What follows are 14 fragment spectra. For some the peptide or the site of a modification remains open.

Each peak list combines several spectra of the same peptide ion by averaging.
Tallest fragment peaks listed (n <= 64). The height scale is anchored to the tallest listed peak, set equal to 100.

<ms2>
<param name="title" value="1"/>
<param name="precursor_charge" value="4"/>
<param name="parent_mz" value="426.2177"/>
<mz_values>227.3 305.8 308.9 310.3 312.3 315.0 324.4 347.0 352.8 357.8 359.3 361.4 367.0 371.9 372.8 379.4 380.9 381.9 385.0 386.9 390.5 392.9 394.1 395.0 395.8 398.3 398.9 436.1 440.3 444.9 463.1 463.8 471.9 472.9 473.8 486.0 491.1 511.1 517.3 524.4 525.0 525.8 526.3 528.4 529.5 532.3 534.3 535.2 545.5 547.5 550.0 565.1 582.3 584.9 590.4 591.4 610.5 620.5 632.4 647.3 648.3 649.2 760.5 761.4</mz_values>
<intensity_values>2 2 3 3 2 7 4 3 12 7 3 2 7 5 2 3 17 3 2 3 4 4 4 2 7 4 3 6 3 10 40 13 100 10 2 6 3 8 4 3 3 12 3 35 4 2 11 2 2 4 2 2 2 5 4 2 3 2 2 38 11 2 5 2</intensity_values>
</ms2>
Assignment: RM(+15.99)DDLLQGFVAQHR, probability 99%
Ion assignments: 312.3 = y(2), 440.3 = y(3), 610.5 = y(5), 471.9 = y(8)²⁺, 528.4 = y(9)²⁺, 352.8 = y(9)³⁺, 534.3 = b(4), 647.3 = b(5), 760.5 = b(6), 380.9 = b(6)²⁺, 444.9 = b(7)²⁺, 535.2 = b(4) iso1, 648.3 = b(5) iso1, 761.4 = b(6) iso1

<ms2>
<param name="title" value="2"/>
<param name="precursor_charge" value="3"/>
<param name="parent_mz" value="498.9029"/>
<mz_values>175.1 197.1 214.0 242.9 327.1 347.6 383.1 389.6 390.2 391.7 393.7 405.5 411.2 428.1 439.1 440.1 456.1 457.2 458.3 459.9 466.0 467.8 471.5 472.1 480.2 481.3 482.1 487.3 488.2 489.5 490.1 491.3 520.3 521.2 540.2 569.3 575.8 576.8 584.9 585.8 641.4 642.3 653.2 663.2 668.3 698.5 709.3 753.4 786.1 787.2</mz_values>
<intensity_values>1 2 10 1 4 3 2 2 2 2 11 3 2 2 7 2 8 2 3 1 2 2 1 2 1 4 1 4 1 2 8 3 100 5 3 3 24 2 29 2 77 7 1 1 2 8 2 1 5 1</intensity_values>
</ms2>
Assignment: VNIEPGVPC(+57.02)GHC(+57.02)R, probability 99%
Ion assignments: 786.1 = y(6), 393.7 = y(6)²⁺, 520.3 = y(9)²⁺, 584.9 = y(10)²⁺, 641.4 = y(11)²⁺, 698.5 = y(12)²⁺, 214.0 = b(2), 327.1 = b(3), 456.1 = b(4), 709.3 = b(7), 575.8 = y(10)-H2O²⁺, 439.1 = b(4)-NH3, 440.1 = b(4)-NH3 iso1, 457.2 = b(4) iso1, 787.2 = y(6) iso1

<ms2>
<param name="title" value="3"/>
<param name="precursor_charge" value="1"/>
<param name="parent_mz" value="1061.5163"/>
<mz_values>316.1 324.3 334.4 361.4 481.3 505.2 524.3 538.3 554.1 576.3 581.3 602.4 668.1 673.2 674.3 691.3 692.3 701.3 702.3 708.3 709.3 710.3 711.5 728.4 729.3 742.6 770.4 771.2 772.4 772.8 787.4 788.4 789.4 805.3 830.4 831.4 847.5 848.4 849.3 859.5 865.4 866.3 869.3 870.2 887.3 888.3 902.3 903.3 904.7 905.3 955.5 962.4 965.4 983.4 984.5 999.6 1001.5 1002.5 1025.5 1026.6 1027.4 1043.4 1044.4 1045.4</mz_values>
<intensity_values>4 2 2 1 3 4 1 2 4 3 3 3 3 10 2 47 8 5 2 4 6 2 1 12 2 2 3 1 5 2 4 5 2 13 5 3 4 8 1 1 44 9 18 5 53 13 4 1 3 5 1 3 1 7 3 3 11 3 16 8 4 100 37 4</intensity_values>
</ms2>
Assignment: VPHFGYADR, probability 99%
Ion assignments: 581.3 = y(5), 728.4 = y(6), 865.4 = y(7), 887.3 = b(8), 869.3 = b(8)-H2O, 673.2 = a(6), 1043.4 = prec-H2O, 729.3 = y(6) iso1, 866.3 = y(7) iso1, 870.2 = b(8)-H2O iso1, 888.3 = b(8) iso1

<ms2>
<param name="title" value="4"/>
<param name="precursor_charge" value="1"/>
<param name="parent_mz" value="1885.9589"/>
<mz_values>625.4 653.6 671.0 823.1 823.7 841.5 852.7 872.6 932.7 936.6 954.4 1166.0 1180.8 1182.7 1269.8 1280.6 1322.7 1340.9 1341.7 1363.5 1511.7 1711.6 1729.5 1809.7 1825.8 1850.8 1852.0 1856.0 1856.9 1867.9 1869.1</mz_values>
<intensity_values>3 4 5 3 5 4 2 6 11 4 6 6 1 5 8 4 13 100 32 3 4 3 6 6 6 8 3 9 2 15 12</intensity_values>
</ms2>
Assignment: SVMIDASHLPFAQNISR, probability 90%
Ion assignments: 932.7 = y(8), 1182.7 = y(10), 1340.9 = y(12), 841.5 = b(8), 1322.7 = y(12)-H2O, 936.6 = b(9)-H2O, 1180.8 = b(11)-H2O, 1867.9 = prec-H2O

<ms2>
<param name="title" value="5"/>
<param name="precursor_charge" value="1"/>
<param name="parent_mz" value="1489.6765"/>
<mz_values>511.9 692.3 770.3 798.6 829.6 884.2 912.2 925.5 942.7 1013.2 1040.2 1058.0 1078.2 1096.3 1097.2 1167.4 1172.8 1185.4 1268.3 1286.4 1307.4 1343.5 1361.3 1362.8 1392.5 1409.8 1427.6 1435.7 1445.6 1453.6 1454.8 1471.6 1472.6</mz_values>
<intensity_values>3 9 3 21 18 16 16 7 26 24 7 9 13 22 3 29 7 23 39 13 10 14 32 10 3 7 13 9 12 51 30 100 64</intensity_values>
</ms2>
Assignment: (+42.01)-STSDDIHNTTATGK, probability 99%
Ion assignments: 692.3 = y(7), 912.2 = b(8), 1013.2 = b(9), 1185.4 = b(11), 1286.4 = b(12), 1343.5 = b(13), 1096.3 = b(10)-H2O, 1167.4 = b(11)-H2O, 1268.3 = b(12)-H2O, 770.3 = a(7), 884.2 = a(8), 1471.6 = prec-H2O, 1097.2 = b(10)-H2O iso1

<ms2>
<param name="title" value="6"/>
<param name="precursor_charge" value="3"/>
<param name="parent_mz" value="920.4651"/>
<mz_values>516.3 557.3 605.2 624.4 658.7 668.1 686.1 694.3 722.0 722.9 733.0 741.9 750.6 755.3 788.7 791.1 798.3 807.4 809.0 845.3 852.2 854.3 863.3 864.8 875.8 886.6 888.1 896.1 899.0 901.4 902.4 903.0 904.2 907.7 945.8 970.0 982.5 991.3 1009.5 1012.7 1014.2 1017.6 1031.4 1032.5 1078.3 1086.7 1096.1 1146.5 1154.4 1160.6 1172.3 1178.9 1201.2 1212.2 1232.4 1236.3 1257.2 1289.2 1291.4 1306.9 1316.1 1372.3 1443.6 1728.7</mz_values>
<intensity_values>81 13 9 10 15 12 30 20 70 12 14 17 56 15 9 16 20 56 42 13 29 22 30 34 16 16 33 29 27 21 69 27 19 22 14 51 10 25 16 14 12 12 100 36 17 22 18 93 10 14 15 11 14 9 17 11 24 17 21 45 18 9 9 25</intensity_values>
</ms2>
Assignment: TTTTAM(+15.99)VSSIYAEAGLDPTFVNGGLVK, probability 90%
Ion assignments: 686.1 = y(7), 1031.4 = y(10), 516.3 = y(10)²⁺, 1146.5 = y(11), 658.7 = y(13)²⁺, 694.3 = y(14)²⁺, 875.8 = y(17)²⁺, 809.0 = b(8), 896.1 = b(9), 1372.3 = b(13), 1443.6 = b(14), 750.6 = b(15)²⁺, 807.4 = b(16)²⁺, 1728.7 = b(17), 864.8 = b(17)²⁺, 1086.7 = b(21)²⁺, 1201.2 = b(24)²⁺, 1257.2 = b(25)²⁺, 1306.9 = b(26)²⁺, 668.1 = y(7)-H2O, 1014.2 = y(10)-NH3, 791.1 = b(8)-H2O, 991.3 = b(10)-H2O, 798.3 = b(16)-H2O²⁺, 722.0 = b(7) or b(14)²⁺, 1172.3 = b(11) or b(23)²⁺, 1032.5 = y(10) iso1

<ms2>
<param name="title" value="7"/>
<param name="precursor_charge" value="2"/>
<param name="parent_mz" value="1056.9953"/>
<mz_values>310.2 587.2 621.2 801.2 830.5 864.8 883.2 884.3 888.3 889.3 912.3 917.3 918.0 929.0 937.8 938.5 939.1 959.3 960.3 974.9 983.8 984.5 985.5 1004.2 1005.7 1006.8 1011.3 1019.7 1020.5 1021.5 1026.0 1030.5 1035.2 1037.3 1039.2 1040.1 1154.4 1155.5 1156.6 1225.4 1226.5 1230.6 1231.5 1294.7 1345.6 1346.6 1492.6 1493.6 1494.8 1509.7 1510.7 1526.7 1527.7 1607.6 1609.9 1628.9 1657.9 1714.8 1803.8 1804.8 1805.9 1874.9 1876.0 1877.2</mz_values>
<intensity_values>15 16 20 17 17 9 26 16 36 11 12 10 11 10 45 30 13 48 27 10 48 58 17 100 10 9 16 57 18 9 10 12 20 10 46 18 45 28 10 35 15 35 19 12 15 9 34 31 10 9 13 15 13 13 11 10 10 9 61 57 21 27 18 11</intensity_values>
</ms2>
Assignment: THAPVDFDTAVASTITSHDAG, probability 99%
Ion assignments: 587.2 = y(6), 801.2 = y(8), 888.3 = y(9), 959.3 = y(10), 1230.6 = y(13), 1345.6 = y(14), 1492.6 = y(15), 1607.6 = y(16), 1803.8 = y(18), 1874.9 = y(19), 937.8 = y(19)²⁺, 310.2 = b(3), 621.2 = b(6), 883.2 = b(8), 984.5 = b(9), 1154.4 = b(11), 1225.4 = b(12), 1526.7 = b(15), 1714.8 = b(17), 983.8 = b(19)²⁺, 1019.7 = b(20)²⁺, 929.0 = y(19)-H2O²⁺, 1037.3 = b(10)-H2O, 884.3 = b(8) iso1, 889.3 = y(9) iso1, 960.3 = y(10) iso1, 985.5 = b(9) iso1, 1155.5 = b(11) iso1, 1226.5 = b(12) iso1, 1231.5 = y(13) iso1, 1346.6 = y(14) iso1, 1493.6 = y(15) iso1, 1527.7 = b(15) iso1, 1804.8 = y(18) iso1, 1876.0 = y(19) iso1

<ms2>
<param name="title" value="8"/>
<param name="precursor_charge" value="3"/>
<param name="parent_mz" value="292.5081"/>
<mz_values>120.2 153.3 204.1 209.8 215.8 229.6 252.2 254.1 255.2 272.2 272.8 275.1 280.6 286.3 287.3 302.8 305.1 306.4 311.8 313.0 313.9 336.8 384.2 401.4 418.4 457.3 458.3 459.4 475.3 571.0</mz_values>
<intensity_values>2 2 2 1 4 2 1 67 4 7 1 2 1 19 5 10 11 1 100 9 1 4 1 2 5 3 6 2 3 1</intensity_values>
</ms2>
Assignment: RPFGITGK, probability 99%
Ion assignments: 204.1 = y(2), 305.1 = y(3), 418.4 = y(4), 475.3 = y(5), 311.8 = y(6)²⁺, 254.1 = b(2), 458.3 = b(4), 286.3 = b(5)²⁺, 336.8 = b(6)²⁺, 457.3 = y(5)-H2O, 302.8 = y(6)-H2O²⁺, 120.2 = imm F, 459.4 = b(4) iso1

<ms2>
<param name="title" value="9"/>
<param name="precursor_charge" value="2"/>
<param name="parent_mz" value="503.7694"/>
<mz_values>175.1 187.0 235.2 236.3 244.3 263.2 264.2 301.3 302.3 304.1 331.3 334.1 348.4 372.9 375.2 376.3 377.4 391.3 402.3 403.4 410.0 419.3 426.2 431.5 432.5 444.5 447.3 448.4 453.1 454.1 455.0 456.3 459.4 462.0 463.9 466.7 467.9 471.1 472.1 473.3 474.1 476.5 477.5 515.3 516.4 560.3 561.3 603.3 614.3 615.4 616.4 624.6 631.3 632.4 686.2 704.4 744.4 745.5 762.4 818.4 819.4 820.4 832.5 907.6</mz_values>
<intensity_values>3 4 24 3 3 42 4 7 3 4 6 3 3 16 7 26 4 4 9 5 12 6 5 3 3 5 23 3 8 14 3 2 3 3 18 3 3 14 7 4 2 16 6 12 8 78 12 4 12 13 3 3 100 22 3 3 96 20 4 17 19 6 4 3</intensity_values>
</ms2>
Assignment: VYIAGQAER, probability 99%
Ion assignments: 175.1 = y(1), 304.1 = y(2), 375.2 = y(3), 560.3 = y(5), 631.3 = y(6), 744.4 = y(7), 372.9 = y(7)²⁺, 907.6 = y(8), 263.2 = b(2), 376.3 = b(3), 447.3 = b(4), 632.4 = b(6), 832.5 = b(8), 615.4 = b(6)-NH3, 235.2 = a(2), 419.3 = a(4), 614.3 = y(6)-NH3 or b(6)-H2O, 377.4 = b(3) iso1, 448.4 = b(4) iso1, 561.3 = y(5) iso1, 616.4 = b(6)-NH3 iso1, 745.5 = y(7) iso1

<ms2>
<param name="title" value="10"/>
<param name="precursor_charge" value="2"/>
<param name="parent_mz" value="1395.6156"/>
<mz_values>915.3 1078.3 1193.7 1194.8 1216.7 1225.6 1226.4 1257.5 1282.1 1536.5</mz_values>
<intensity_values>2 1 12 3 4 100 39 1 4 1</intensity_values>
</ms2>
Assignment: NLIPPTM(+15.99)WGYNDDVQDYTYDPEK, probability 60%; alternatively none of these, probability 40%
Ion assignments: 915.3 = y(7), 1257.5 = y(10), 1225.6 = y(20)²⁺, 1282.1 = y(21)²⁺, 1216.7 = y(20)-H2O²⁺

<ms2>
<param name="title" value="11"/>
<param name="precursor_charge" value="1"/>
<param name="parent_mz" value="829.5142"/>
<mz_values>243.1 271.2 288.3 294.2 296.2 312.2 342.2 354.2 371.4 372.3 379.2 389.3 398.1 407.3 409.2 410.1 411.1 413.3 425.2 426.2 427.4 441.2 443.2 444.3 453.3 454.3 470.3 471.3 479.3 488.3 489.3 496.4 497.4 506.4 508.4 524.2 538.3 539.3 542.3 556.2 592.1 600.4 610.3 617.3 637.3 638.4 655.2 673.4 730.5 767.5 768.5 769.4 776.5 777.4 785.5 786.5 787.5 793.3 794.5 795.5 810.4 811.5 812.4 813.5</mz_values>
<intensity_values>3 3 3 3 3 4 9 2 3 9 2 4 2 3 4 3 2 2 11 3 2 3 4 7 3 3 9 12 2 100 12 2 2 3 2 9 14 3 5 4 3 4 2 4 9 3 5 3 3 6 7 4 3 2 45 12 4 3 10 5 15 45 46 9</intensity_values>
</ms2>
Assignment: VLEVTLR, probability 99%
Ion assignments: 488.3 = y(4), 342.2 = b(3), 372.3 = y(3)-NH3, 470.3 = y(4)-H2O, 471.3 = y(4)-NH3, 524.2 = b(5)-H2O, 637.3 = b(6)-H2O, 811.5 = prec-H2O, 812.4 = prec-NH3, 489.3 = y(4) iso1, 638.4 = b(6)-H2O iso1

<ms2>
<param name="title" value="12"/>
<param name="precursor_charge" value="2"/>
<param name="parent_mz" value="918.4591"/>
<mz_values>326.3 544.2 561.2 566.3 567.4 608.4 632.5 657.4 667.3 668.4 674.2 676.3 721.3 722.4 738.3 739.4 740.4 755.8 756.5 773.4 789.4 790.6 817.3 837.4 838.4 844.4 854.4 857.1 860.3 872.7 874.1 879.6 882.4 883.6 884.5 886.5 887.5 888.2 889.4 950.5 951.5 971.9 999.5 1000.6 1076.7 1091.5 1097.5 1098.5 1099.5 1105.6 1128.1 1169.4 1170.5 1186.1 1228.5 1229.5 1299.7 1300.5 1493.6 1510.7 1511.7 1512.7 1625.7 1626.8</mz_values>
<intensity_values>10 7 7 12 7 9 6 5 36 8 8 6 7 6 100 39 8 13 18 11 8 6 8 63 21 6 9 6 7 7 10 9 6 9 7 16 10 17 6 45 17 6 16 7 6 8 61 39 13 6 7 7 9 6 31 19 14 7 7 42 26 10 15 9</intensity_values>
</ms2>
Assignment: PIDPNAMFLVATNNYR, probability 99%
Ion assignments: 566.3 = y(4), 667.3 = y(5), 738.3 = y(6), 837.4 = y(7), 950.5 = y(8), 1097.5 = y(9), 1228.5 = y(10), 1299.7 = y(11), 1510.7 = y(13), 755.8 = y(13)²⁺, 1625.7 = y(14), 326.3 = b(3), 608.4 = b(6), 886.5 = b(8), 999.5 = b(9), 1169.4 = b(11), 1493.6 = y(13)-NH3, 668.4 = y(5) iso1, 838.4 = y(7) iso1, 887.5 = b(8) iso1, 951.5 = y(8) iso1, 1000.6 = b(9) iso1, 1229.5 = y(10) iso1, 1300.5 = y(11) iso1, 1511.7 = y(13) iso1, 1626.8 = y(14) iso1

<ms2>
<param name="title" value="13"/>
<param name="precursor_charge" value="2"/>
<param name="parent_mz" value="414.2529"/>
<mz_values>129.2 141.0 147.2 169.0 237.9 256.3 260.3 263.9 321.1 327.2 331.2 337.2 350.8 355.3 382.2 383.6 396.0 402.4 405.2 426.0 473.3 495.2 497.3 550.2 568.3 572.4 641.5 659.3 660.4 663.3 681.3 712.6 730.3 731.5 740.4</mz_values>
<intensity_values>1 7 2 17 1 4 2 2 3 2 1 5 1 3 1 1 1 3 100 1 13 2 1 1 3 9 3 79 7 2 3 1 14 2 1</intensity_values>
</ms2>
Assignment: PASVAAAIK, probability 99%
Ion assignments: 147.2 = y(1), 402.4 = y(4), 473.3 = y(5), 572.4 = y(6), 659.3 = y(7), 730.3 = y(8), 169.0 = b(2), 256.3 = b(3), 355.3 = b(4), 568.3 = b(7), 681.3 = b(8), 641.5 = y(7)-H2O, 337.2 = b(4)-H2O, 141.0 = a(2), 405.2 = prec-H2O²⁺, 660.4 = y(7) iso1

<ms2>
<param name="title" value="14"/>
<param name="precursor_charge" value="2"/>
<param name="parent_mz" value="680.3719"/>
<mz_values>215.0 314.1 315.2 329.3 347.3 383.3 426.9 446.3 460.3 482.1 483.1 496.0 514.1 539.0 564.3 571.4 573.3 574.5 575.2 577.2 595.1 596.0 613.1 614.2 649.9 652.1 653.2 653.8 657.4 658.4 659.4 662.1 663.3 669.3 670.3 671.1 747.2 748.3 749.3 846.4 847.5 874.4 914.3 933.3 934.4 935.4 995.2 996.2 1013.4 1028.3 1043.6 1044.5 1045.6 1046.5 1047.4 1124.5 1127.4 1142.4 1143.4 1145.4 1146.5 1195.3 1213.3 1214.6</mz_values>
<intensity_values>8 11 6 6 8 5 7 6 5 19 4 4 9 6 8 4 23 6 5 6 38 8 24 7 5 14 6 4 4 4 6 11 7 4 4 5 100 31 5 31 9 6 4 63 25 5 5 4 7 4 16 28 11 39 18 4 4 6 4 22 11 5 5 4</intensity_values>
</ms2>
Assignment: TLVLSVGDEVEAK, probability 99%
Ion assignments: 347.3 = y(3), 446.3 = y(4), 575.2 = y(5), 747.2 = y(7), 846.4 = y(8), 933.3 = y(9), 1046.5 = y(10), 1145.4 = y(11), 573.3 = y(11)²⁺, 215.0 = b(2), 314.1 = b(3), 514.1 = b(5), 613.1 = b(6), 914.3 = b(9), 1013.4 = b(10), 1142.4 = b(11), 1213.3 = b(12), 1028.3 = y(10)-H2O, 1127.4 = y(11)-H2O, 595.1 = b(6)-H2O, 652.1 = b(7)-H2O, 1124.5 = b(11)-H2O, 596.0 = b(6)-H2O iso1, 614.2 = b(6) iso1, 653.2 = b(7)-H2O iso1, 748.3 = y(7) iso1, 847.5 = y(8) iso1, 934.4 = y(9) iso1, 1047.4 = y(10) iso1, 1143.4 = b(11) iso1, 1146.5 = y(11) iso1

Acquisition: Sample origin: Escherichia coli. The spectra were recorded with CID fragmentation. Fragments were measured at unit resolution, so match them within 0.5 m/z.